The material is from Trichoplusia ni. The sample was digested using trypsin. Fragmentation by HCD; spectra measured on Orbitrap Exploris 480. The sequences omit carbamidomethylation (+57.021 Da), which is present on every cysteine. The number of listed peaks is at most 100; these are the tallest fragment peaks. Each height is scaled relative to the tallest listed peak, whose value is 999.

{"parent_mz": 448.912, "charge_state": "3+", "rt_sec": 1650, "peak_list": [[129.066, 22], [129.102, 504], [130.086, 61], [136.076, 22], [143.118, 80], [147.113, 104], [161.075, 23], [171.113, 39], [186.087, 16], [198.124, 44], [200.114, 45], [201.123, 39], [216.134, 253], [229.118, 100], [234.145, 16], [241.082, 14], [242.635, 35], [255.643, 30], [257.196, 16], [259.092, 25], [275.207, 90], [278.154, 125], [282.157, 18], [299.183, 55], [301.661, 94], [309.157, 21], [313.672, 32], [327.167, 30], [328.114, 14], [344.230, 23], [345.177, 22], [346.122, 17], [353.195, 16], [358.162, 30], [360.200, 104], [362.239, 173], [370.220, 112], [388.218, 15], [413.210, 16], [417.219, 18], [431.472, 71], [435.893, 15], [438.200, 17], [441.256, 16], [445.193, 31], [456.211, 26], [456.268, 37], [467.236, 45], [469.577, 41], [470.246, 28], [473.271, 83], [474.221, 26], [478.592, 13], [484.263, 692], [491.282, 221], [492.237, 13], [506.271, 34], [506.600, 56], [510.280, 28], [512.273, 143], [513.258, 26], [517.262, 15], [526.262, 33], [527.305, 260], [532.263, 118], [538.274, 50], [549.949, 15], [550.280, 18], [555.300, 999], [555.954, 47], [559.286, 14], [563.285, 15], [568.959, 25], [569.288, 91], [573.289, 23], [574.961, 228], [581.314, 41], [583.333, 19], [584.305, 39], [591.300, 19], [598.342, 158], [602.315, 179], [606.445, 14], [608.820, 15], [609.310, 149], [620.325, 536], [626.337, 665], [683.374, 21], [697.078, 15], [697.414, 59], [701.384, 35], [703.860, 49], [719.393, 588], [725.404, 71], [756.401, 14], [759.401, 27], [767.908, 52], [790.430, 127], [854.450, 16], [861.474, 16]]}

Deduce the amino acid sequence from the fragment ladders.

Precursor record: m/z 448.912 | charge 3+ | neutral mass 1343.714 Da.

Beginning at water plus a proton (19.018), read the y ions from the C-terminus:
y1 147.113: +128.095 = K
y2 275.207: +128.094 = K
y3 362.239: +87.032 = S
y4 491.282: +129.043 = E
y5 620.325: +129.043 = E
y6 719.393: +99.068 = V
y7 790.430: +71.037 = A
y8 861.474: +71.044 = A
Intact peptide (MH+) less the final y ion: 483.25 = an unread stretch

For the b series, read from the N-terminus and start from a proton (1.007):
b? 200.114: +199.107 = tentatively A + Q, order unknown
b? 299.183: +99.069 = V
b? 370.220: +71.037 = A
b? 484.263: +114.043 = N
b? 555.300: +71.037 = A
b? 626.337: +71.037 = A
b? 725.404: +99.067 = V
b? 854.450: +129.046 = E

Combined: <gap 199.107>VANAAVEESKK. These steps give only the mass of each gap.

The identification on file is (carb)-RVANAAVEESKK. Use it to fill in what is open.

Gap 199.107 -> (carb)-R (199.107)
Peptide mass: 1343.716 Da (calculated).

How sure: good
What each peak is: y1 (147.113) | y2 (275.207) | y3 (362.239) | y4 (491.282) | y5 (620.325) | y6 (719.393) | y6²⁺ (360.200) | y7 (790.430) | y8 (861.474) | b1 (200.114) | b2 (299.183) | b3 (370.220) | b4 (484.263) | b4²⁺ (242.635) | b5 (555.300) | b5²⁺ (278.154) | b6 (626.337) | b6²⁺ (313.672) | b7 (725.404) | b8 (854.450) | y1-H2O (129.102) | y1-NH3 (130.086) | y2-H2O (257.196) | y3-H2O (344.230) | y4-H2O (473.271) | y5-H2O (602.315) | y5-H2O²⁺ (301.661) | y6-H2O (701.384) | b2-NH3 (282.157) | b3-NH3 (353.195) | b4-NH3 (467.236) | b5-NH3 (538.274) | b6-NH3 (609.310) | b11-NH3²⁺ (591.300) | a4 (456.268) | a5 (527.305) | a6 (598.342) | a7 (697.414) | internal VA-CO (143.118) | internal VA (171.113) | internal AN (186.087) | internal SK-H2O (198.124) | internal VE-CO (201.123) | internal SK (216.134) | internal VE (229.118) | internal EE-H2O (241.082) | internal EE (259.092) | internal ESK-H2O (327.167) | internal EES-H2O (328.114) | internal ESK (345.177) | internal EES (346.122) | internal VEE (358.162) | internal VEES (445.193) | internal EESK (474.221)